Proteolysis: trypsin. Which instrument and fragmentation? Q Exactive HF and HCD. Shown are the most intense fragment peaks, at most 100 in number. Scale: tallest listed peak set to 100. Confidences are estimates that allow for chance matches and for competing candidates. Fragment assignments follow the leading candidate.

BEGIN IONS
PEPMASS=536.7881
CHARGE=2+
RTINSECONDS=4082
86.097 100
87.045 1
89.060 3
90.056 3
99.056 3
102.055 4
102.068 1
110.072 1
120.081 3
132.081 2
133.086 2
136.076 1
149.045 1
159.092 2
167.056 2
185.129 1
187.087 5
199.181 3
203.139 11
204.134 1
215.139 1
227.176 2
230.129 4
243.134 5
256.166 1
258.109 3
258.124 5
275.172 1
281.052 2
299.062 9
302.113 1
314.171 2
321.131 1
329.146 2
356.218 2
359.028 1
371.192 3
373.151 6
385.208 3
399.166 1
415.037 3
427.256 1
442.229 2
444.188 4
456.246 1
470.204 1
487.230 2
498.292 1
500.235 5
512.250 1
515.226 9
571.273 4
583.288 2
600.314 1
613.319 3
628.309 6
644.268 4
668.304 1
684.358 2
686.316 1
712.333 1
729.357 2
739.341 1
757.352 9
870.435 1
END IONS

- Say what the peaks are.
  86.097 [imm L/I], 90.056 [y1], 102.055 [imm E], 159.092 [imm W], 185.129 [y2-H2O], 199.181 [int. LI-CO], 203.139 [y2], 215.139 [int. IE-CO], 227.176 [int. LI], 230.129 [a2], 243.134 [int. IE], 256.166 [int. AAI], 258.109 [int. DAA], 258.124 [b2], 302.113 [int. WD], 314.171 [int. AIE], 356.218 [int. IEL], 371.192 [int. DAAI], 373.151 [b3], 385.208 [int. AAIE], 427.256 [y4-H2O], 444.188 [b4], 487.230 [a5], 515.226 [b5], 600.314 [a6], 628.309 [b6], 729.357 [a7], 739.341 [b7-H2O], 757.352 [b7], 870.435 [b8]

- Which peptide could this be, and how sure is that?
  AWDAAIELIA, confident, 99%

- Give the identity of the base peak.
  It is imm L/I at m/z 86.097: the immonium ion of leucine or isoleucine.